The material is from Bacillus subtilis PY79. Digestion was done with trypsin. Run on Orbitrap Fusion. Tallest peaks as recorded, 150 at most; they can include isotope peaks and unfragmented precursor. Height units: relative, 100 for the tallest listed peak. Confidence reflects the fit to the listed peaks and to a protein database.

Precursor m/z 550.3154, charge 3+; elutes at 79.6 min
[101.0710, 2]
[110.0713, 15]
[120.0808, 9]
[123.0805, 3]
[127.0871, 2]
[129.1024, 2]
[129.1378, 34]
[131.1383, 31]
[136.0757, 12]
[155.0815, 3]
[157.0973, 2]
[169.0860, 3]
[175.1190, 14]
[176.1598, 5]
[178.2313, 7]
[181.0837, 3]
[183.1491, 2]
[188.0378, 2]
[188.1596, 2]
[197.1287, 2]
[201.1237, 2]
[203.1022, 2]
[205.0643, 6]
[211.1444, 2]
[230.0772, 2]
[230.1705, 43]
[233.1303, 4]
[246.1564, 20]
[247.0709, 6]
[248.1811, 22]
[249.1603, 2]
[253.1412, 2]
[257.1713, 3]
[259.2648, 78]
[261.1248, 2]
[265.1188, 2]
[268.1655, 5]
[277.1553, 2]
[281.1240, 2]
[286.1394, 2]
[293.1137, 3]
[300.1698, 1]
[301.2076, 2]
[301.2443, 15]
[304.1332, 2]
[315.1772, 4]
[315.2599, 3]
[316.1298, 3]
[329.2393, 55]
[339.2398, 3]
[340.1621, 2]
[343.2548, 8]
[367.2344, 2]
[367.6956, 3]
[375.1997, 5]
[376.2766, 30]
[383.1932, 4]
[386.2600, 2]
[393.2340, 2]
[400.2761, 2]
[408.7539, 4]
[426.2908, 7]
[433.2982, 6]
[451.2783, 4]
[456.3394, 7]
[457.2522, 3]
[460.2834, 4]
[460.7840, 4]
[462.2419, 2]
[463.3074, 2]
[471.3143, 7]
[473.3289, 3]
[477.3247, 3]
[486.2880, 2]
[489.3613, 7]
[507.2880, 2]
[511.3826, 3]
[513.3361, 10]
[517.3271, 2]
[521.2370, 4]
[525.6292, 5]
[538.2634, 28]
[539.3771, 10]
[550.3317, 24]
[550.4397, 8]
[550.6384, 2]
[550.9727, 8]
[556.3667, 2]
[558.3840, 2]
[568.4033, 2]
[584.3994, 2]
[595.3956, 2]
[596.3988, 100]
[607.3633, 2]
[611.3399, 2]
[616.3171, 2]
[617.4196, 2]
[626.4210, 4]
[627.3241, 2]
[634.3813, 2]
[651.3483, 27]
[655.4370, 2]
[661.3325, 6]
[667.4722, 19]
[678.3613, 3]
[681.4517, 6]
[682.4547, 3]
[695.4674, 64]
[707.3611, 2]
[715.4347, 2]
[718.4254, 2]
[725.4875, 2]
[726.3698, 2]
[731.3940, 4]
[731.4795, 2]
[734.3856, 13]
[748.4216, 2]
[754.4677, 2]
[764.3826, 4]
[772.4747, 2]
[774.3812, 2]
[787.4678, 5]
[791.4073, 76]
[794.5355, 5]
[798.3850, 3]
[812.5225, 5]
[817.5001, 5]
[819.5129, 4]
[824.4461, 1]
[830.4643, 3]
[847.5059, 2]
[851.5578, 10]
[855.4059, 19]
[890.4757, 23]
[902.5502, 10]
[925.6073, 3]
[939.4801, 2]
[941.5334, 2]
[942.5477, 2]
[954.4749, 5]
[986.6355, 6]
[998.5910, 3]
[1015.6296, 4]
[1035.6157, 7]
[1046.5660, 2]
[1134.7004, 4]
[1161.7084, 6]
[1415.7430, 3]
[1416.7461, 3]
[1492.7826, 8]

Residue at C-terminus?
That is arginine (R).

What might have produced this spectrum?
(+229.16)-VPLGVVGM(+15.99)IYEAR [firm]

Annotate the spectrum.
129.1024 internal GV-CO, 129.1378 tag reporter, 131.1383 tag reporter, 136.0757 immonium Y, 157.0973 internal GV, 175.1190 y1, 183.1491 internal PL-CO, 205.0643 internal GM(+15.99), 211.1444 internal PL, 230.1705 cleaved tag, 246.1564 y2, 249.1603 internal IY-CO, 261.1248 y4-NH3^2, 265.1188 internal YE-CO, 268.1655 internal PLG, 277.1553 internal IY, 293.1137 internal YE, 301.2443 a1, 304.1332 internal VGM(+15.99), 329.2393 b1, 367.2344 internal PLGV, 375.1997 y3, 426.2908 b2, 511.3826 a3, 521.2370 y4-NH3, 538.2634 y4, 539.3771 b3, 568.4033 a4, 596.3988 b4, 651.3483 y5, 667.4722 a5, 695.4674 b5, 734.3856 y6-CH4SO, 791.4073 y7-CH4SO, 794.5355 b6, 798.3850 y6, 851.5578 b7, 855.4059 y7, 890.4757 y8-CH4SO, 954.4749 y8, 998.5910 b8, 1046.5660 y10-CH4SO

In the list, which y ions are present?
y1, y2, y3, y4, y5, y6, y7 and y8.

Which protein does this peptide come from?
Gamma-glutamyl phosphate reductase (proA, P39821), residues 112 to 124.